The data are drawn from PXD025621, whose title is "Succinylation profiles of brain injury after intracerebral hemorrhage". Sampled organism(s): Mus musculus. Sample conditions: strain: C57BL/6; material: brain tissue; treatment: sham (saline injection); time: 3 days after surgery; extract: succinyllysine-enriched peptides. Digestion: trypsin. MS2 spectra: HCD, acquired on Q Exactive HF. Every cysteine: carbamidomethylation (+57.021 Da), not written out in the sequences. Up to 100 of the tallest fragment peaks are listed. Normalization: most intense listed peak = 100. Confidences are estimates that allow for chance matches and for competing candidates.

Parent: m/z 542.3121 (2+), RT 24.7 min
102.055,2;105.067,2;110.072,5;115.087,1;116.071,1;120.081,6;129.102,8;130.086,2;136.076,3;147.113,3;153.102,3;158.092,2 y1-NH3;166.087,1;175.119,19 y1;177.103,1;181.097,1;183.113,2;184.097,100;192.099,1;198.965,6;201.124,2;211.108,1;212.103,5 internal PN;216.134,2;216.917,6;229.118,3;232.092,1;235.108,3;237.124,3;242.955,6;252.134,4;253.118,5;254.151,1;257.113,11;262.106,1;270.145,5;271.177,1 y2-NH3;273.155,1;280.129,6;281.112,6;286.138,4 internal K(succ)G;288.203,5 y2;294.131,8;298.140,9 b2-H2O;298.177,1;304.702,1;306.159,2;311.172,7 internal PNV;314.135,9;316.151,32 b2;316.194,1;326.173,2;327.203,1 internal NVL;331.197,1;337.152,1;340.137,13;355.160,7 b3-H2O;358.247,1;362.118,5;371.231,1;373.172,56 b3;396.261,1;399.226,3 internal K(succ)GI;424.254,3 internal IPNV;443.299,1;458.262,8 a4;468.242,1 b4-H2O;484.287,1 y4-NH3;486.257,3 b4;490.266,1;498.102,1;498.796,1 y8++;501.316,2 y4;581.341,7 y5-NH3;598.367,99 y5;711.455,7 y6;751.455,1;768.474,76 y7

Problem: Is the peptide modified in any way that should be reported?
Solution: Yes. Present: succinylation on K2.

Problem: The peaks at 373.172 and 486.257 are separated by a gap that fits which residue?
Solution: Gap of 113.085 observed, consistent with residue mass 113.084 for leucine or isoleucine (L/I).

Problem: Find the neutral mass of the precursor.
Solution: Neutral mass: 1082.610 Da; formula: (m/z − 1.00728) × 2.

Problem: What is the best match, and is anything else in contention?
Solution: SK(succ)GIPNVLR
Probability: 0.90

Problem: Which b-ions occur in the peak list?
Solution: b2, b3 and b4.

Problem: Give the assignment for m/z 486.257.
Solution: It is b4 at m/z 486.257: the first 4 residues (SKGI), charge 1+.

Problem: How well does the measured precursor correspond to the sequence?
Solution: Theory gives m/z 542.3115; the error is then +1.1 ppm.